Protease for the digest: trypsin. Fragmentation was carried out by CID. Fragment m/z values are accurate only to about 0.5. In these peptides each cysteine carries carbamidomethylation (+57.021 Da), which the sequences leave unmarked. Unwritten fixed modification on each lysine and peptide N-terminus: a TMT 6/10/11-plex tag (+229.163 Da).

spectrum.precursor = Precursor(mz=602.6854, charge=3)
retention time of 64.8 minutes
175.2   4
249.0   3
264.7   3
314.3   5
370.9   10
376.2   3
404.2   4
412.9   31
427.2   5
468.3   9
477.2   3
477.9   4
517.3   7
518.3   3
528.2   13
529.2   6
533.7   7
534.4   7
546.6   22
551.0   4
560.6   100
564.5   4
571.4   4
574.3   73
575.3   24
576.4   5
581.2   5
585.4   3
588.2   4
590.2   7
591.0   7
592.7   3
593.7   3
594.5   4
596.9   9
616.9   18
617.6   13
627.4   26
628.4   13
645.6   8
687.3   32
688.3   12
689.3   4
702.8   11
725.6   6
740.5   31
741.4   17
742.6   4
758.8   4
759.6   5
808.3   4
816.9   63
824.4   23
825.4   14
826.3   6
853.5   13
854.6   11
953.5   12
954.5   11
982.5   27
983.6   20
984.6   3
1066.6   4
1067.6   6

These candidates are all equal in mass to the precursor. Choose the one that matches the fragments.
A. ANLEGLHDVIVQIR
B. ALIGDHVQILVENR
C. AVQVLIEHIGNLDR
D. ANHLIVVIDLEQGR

AVQVLIEHIGNLDR, option C. Matched b and y ions by option: 9 for A, 6 for B, 22 for C and 4 for D.

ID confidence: 99%
Ion assignments: 175.2 [y1], 370.9 [b5(2+)], 412.9 [y7(2+)], 468.3 [y8-H2O(2+)], 477.2 [y8(2+)], 517.3 [y4], 518.3 [y4+i], 528.2 [b3], 529.2 [b3+i], 533.7 [y9(2+)], 560.6 [b8(2+)], 574.3 [y5], 575.3 [y5+i], 596.9 [precursor-H2O(3+)], 616.9 [b9(2+)], 627.4 [b4], 628.4 [b4+i], 645.6 [b10(2+)], 687.3 [y6], 688.3 [y6+i], 702.8 [b11(2+)], 740.5 [b5], 741.4 [b5+i], 758.8 [b12(2+)], 816.9 [b13(2+)], 824.4 [y7], 825.4 [y7+i], 853.5 [b6], 953.5 [y8], 982.5 [b7], 983.6 [b7+i], 1066.6 [y9]